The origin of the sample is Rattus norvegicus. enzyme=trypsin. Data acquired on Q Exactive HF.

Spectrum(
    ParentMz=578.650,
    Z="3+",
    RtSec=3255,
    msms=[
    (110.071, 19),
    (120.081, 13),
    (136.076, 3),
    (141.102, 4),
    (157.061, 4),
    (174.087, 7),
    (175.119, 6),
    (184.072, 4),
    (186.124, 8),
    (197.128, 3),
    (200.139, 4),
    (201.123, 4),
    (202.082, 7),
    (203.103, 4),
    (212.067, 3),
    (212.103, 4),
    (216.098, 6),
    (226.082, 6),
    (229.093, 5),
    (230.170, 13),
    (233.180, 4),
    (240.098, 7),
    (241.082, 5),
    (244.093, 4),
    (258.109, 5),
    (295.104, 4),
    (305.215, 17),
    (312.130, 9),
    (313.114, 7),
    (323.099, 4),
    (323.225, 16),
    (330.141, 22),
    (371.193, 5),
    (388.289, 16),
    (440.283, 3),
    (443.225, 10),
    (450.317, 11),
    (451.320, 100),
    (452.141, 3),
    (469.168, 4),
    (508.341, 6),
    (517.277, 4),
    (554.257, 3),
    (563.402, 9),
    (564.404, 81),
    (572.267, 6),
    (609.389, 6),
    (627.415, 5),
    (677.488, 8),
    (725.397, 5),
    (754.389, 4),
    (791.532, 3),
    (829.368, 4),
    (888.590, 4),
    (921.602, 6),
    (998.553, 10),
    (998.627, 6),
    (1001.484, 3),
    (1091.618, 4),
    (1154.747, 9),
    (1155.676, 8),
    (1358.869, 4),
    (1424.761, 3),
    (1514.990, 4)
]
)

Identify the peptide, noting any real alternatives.
1. NSQLEQENNLLK(+304.21) (prob. 0.99)

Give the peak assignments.
y1 451.320, y2 564.404, b3 330.141, whole tag 305.215, b4 443.225, b3-H2O 312.130, y3 677.488, b2 202.082, a2 174.087, EQ-H2O internal 240.098, b3-NH3 313.114, EN-H2O internal 226.082, SQ internal 216.098, b5 572.267, EQ internal 258.109, NN internal 229.093, QLE internal 371.193, EN internal 244.093, b2-H2O 184.072, b7 829.368, b5-H2O 554.257, y4 791.532

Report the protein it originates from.
TSC22 domain family protein 1 (Tsc22d1, P62501), residues 994 to 1005; number of other genes with the same peptide: 1.

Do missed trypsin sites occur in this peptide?
None.

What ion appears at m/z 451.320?
The ion at m/z 451.320 is y1, corresponding to the last residue (K), charge 1+.

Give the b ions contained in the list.
b2, b3, b4, b5 and b7.